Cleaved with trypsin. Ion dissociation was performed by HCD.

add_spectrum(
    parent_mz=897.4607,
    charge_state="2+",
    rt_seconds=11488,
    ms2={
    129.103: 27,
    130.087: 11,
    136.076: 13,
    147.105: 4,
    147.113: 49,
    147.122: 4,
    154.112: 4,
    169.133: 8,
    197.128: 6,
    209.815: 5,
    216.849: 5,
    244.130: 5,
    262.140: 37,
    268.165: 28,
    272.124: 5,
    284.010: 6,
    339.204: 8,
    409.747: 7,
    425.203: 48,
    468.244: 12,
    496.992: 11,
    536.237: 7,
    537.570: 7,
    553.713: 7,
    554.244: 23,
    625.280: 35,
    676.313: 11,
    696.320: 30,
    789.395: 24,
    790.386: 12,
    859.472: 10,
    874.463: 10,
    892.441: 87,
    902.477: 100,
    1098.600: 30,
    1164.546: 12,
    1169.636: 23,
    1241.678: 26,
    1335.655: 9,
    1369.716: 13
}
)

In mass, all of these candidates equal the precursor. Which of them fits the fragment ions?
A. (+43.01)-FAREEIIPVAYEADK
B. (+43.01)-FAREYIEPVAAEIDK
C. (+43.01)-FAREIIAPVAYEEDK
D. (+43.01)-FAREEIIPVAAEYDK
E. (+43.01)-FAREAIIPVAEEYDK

(D)

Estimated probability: 99%
Peaks accounted for: 902.477 is b7, 892.441 is y8, 147.113 is y1, 425.203 is y3, 262.140 is y2, 625.280 is y5, 696.320 is y6, 1098.600 is b9, 268.165 is int. PVA, 129.103 is y1-H2O, 789.395 is b6, 1169.636 is b10, 554.244 is y4, 136.076 is immonium Y, 1369.716 is b12, 468.244 is int. PVAAE, 130.087 is y1-NH3, 676.313 is b5, 339.204 is int. PVAA, 169.133 is int. PV-CO, 536.237 is y4-H2O, 197.128 is int. PV, 272.124 is int. AAE, 244.130 is y2-H2O